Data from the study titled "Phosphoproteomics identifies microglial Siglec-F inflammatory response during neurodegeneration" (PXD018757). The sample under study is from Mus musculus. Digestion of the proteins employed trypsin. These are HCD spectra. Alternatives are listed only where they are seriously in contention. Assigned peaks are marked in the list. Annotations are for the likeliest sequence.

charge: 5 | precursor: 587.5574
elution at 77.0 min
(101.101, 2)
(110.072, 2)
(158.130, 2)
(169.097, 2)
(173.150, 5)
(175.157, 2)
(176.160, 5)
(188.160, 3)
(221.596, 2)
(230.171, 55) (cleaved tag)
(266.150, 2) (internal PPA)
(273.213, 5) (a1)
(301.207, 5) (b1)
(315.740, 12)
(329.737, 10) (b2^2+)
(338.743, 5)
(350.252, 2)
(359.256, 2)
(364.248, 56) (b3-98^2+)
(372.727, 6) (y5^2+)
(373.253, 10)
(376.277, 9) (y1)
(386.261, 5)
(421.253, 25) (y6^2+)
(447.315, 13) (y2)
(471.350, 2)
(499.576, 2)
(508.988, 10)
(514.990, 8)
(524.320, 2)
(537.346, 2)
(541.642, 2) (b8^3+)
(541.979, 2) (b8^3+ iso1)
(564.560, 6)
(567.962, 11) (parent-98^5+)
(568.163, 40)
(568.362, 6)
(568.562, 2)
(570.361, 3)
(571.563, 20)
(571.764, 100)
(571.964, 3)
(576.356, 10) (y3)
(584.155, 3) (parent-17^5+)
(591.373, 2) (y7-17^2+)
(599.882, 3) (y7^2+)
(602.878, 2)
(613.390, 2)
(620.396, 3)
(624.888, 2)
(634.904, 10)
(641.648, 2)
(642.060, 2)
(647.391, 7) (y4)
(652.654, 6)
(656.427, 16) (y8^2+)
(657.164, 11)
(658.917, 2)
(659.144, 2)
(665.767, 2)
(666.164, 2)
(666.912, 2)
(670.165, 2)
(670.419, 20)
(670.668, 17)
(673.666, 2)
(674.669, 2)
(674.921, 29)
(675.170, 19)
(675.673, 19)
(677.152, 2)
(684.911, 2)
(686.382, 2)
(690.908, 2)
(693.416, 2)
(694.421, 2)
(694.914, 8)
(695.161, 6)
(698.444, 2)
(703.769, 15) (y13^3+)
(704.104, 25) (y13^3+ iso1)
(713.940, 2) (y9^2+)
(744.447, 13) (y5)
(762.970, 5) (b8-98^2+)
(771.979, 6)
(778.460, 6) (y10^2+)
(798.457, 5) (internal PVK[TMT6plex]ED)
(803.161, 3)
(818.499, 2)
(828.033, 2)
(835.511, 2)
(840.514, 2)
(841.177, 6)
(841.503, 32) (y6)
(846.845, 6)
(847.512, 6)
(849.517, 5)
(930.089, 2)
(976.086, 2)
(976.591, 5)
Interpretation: [TMT6plex]-AK[TMT6plex]S[Phospho]PVK[TMT6plex]EDIK[TMT6plex]PPAEAK[TMT6plex] (99%)
Chemical formula: C116[13C]20H231N25[15N]5O37P
Calculated monoisotopic mass: 2932.7377 Da
Precursor mass error: +4.4 ppm
Backbone bonds with an ion: 13 of 15
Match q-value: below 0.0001
Species: Mus musculus
Neutral mass: 2932.751 Da
Order not fixed by the main ion series: P4-K6